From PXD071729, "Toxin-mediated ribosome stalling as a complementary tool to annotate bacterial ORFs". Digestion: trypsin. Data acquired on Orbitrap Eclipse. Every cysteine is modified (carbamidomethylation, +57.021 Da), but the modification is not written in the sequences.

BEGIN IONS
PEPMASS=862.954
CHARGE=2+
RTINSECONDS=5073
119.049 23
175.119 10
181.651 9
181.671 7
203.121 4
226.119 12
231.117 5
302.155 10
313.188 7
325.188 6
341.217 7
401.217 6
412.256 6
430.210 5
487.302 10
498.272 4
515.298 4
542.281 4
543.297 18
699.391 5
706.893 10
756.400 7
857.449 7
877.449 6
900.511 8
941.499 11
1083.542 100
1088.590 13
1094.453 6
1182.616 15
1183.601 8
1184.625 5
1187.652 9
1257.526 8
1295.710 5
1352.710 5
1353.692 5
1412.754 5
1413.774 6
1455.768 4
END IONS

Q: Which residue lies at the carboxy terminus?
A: Arginine (R).

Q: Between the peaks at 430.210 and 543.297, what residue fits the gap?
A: Delta = 113.087; match: leucine or isoleucine (L/I) (residue mass 113.084).

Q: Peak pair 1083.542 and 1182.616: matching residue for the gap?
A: That is a gap of 99.074, so it matches valine (V) (residue mass 99.068).

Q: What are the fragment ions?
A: y1 +R 175.119 | y4 +ALQ 487.302 | y6 +PD 699.391 | y7 +G 756.400 | y8 +T 857.449 | y10 +PE 1083.542 | y10^2 542.281 | y11 +V 1182.616 | y12 +L 1295.710 | y13 +G 1352.710 | b2 +MV 231.117 | b3 +A 302.155 | b5 +AG 430.210 | b6 +L 543.297 | a2 203.121 | ALQ internal 313.188 | AGLV internal 341.217

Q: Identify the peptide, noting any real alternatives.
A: MVAAGLVPETGPDALQR
Chance of being right: 99%

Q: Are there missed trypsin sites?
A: Zero.

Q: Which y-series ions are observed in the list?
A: y1, y4, y6, y7, y8, y10, y11, y12 and y13.